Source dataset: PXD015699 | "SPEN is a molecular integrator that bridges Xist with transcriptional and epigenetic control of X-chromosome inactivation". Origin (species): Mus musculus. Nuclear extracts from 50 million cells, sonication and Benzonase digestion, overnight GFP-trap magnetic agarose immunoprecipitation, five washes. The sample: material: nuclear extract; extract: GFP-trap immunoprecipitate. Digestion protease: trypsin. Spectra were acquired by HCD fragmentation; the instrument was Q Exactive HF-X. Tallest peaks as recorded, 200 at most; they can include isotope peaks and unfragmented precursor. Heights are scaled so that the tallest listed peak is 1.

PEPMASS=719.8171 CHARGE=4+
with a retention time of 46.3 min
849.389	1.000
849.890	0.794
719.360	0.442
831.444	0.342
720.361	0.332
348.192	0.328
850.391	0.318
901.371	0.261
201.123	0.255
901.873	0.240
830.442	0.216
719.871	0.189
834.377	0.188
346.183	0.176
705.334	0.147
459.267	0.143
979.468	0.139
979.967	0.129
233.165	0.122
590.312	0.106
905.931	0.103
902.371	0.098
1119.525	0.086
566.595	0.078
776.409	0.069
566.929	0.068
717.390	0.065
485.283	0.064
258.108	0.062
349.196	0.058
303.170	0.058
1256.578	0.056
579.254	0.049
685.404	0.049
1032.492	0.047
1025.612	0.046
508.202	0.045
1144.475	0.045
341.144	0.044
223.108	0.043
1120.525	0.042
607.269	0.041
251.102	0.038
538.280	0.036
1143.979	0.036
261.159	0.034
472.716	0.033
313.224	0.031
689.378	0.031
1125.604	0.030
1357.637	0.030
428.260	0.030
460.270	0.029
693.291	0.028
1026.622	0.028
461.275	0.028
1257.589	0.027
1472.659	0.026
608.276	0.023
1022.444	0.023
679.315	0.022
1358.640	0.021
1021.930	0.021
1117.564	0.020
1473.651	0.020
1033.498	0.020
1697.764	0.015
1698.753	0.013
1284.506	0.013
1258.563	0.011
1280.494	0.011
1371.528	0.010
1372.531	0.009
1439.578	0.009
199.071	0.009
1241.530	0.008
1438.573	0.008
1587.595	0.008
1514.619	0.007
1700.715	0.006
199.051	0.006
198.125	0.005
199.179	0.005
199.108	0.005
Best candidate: LTDTSKDDENHEESEALQEDMLGNR (prob. 90%)
Mass error: -0.7 ppm; Bonds covered: 8 of 24; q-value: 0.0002; Protein match: Cell division cycle and apoptosis regulator protein 1 (Ccar1, Q8CH18); Position in protein: 975-999; Neutral mass: 2875.239 Da; Stretches of unproven order: L1-E12, S14-A16, L17-Q18, G23-R25
Fragment assignments:
* 901.371 = b16++
* 901.873 = b16++ isotope
* 834.377 = y7+
* 346.183 = y3+
* 705.334 = y6+
* 459.267 = y4+
* 590.312 = y5+
* 902.371 = b16++ 2nd isotope
* 1144.475 = b20++ isotope
* 1143.979 = b20++
* 472.716 = y8-H2O++
* 460.270 = y4+ isotope
* 693.291 = b12++
* 1258.563 = y11-NH3+
* 1514.619 = b13+
Likely co-fragmented peptide: SIFIPQDTHSAEDGNQGTIK [z=3] - b2+ 201.123, b3+ 348.192, b4+ 461.275, y7+ 717.390, y10+ 1032.492, y11+ 1119.525, y12+ 1256.578, y13+ 1357.637, y14+ 1472.659, y16+ 1697.764